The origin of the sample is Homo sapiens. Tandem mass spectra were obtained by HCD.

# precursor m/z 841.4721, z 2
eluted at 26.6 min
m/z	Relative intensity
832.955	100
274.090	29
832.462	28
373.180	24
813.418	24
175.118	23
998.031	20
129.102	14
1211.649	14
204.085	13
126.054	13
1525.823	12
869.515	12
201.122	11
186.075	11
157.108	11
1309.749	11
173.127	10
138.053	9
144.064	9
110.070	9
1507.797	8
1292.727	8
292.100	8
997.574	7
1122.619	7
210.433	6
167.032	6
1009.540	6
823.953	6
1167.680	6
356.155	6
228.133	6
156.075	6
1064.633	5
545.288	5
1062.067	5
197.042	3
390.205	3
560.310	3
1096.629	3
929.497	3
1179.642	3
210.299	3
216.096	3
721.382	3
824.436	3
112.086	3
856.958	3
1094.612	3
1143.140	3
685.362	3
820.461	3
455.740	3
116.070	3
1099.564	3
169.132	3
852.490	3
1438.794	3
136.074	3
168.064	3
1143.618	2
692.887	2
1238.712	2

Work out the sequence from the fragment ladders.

With a charge of 2+, the precursor at m/z 841.4721 amounts to 1680.930 Da as a neutral molecule.

y series (read from the C-terminus; start 19.018, water plus a proton):
y1 175.118: +156.100 = R
y3 390.205: +215.087 = a gap that fits N + T, or Q + S (order open)
y5 560.310: +170.105 = a gap that fits A + V, or G + L/I (order open)
y ion 869.515: +309.205 = residues not identified by this step
y ion 997.574: +128.059 = Q
y ion 1096.629: +99.055 = V
y ion 1167.680: +71.051 = A
y ion 1238.712: +71.032 = A
y ion 1309.749: +71.037 = A
y ion 1438.794: +129.045 = E
y ion 1525.823: +87.029 = S
Subtract the last y ion from the whole peptide (MH+): 156.11 = R

b ions in order from the N-terminus, measured from a proton (1.007):
b ion 373.180: +372.173 = a gap consistent with W + W
b ion 685.362: +312.182 = residues not identified by this step
b ion 813.418: +128.056 = Q
b ion 1009.540: +196.122 = a gap that fits P + V (order open)
b ion 1122.619: +113.079 = L/I
b ion 1179.642: +57.023 = G
b ion 1292.727: +113.085 = L/I
Final b -> MH+ less water: 371.20 = residues not identified by this step

Combined: RSEAAAVQ[196.122]LGL[215.087]R. These steps give only the mass of each gap. Each L may be isoleucine.

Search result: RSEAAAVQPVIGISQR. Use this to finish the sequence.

196.122 Da is PV, whose residues add up to 196.121.
215.087 Da is SQ, whose residues add up to 215.091.
Calculated mass 1680.927 Da; observed 1680.930 Da.

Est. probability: 0.99
Ions assigned: {"112.086": "immonium R-NH3", "157.108": "y1-H2O", "173.127": "IS-CO internal", "175.118": "y1", "201.122": "IS internal", "216.096": "SQ internal", "228.133": "VQ internal", "356.155": "b3-NH3", "373.180": "b3", "390.205": "y3", "455.740": "b9++", "560.310": "y5", "685.362": "b7", "813.418": "b8", "832.462": "precursor-H2O++", "832.955": "precursor-NH3++", "852.490": "y8-NH3", "869.515": "y8", "997.574": "y9", "1009.540": "b10", "1096.629": "y10", "1122.619": "b11", "1167.680": "y11", "1179.642": "b12", "1238.712": "y12", "1292.727": "b13", "1309.749": "y13", "1438.794": "y14", "1507.797": "b15", "1525.823": "y15"}